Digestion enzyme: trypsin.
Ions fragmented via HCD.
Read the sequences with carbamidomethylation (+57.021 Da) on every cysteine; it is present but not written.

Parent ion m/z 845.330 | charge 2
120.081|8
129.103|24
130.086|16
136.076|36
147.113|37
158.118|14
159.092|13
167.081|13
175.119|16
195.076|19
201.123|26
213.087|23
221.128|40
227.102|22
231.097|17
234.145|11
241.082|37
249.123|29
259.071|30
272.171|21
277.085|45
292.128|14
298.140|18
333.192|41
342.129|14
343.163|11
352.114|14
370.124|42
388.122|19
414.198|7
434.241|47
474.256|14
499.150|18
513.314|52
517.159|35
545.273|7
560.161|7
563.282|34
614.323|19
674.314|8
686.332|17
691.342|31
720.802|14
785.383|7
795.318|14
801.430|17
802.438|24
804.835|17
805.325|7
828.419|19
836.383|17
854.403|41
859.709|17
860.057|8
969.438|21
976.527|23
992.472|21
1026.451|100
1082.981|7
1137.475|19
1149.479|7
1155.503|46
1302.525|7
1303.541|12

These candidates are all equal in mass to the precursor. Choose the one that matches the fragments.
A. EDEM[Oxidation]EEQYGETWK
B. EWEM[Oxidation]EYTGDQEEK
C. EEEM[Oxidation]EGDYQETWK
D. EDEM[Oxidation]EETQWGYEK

It is C, EEEM[Oxidation]EGDYQETWK. Matched b and y fragment ions: 4 for A, 1 for B, 10 for C and 1 for D.

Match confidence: 0.99
Peak assignments:
  147.113 y1
  333.192 y2
  434.241 y3
  563.282 y4
  691.342 y5
  854.403 y6
  969.438 y7
  1026.451 y8
  1155.503 y9
  1302.525 y10
  129.103 y1-H2O
  130.086 y1-NH3
  545.273 y4-H2O
  674.314 y5-NH3
  1137.475 y9-H2O
  241.082 b2-H2O
  370.124 b3-H2O
  517.159 b4-H2O
  231.097 a2
  277.085 int EM[Oxidation]
  292.128 int YQ
  136.076 Imm-Y
  159.092 Imm-W